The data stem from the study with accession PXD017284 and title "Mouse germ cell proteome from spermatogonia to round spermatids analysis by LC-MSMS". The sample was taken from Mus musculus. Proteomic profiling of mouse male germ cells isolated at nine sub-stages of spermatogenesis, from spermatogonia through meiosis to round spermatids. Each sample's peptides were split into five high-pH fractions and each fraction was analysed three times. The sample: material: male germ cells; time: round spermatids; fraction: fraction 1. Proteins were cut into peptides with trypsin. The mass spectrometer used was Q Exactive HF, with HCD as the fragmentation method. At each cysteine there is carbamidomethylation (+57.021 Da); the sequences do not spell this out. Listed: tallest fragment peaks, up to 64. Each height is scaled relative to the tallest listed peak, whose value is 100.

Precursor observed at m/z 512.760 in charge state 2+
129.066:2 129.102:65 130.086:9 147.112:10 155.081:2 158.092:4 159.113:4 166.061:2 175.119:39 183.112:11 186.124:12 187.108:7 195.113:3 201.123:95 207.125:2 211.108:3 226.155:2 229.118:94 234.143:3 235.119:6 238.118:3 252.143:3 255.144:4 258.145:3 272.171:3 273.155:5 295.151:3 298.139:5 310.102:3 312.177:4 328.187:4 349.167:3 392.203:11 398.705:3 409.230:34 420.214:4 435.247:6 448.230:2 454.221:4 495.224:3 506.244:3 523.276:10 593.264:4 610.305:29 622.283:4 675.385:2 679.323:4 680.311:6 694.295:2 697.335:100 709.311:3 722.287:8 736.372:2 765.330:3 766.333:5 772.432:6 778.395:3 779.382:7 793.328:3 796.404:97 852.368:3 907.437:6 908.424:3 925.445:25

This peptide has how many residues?
9 amino acid residues.

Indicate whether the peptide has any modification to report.
The answer is no.

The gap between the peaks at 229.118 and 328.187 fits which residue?
A residue mass of 99.068, that of valine (V), matches the observed gap of 99.069.

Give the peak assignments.
y1 (175.119), y2 (312.177), y3 (409.230), y4 (523.276), y5 (610.305), y6 (697.335), y6^2 (349.167), y7 (796.404), y7^2 (398.705), y8 (925.445), b2 (229.118), b3 (328.187), y1-NH3 (158.092), y2-NH3 (295.151), y3-NH3 (392.203), y4-NH3 (506.244), y6-H2O (679.323), y6-NH3 (680.311), y7-H2O (778.395), y7-NH3 (779.382), y8-H2O (907.437), y8-NH3 (908.424), y8-H2O^2 (454.221), b2-H2O (211.108), a2 (201.123), VS-CO internal (159.113), VS internal (187.108), PH-CO internal (207.125), PH internal (235.119)

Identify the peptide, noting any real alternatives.
#1 VEVSSNPHR (near certain)

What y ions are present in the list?
y1, y2, y3, y4, y5, y6, y7 and y8.

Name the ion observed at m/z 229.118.
m/z 229.118, ion b2, the first 2 residues (VE), charge 1+.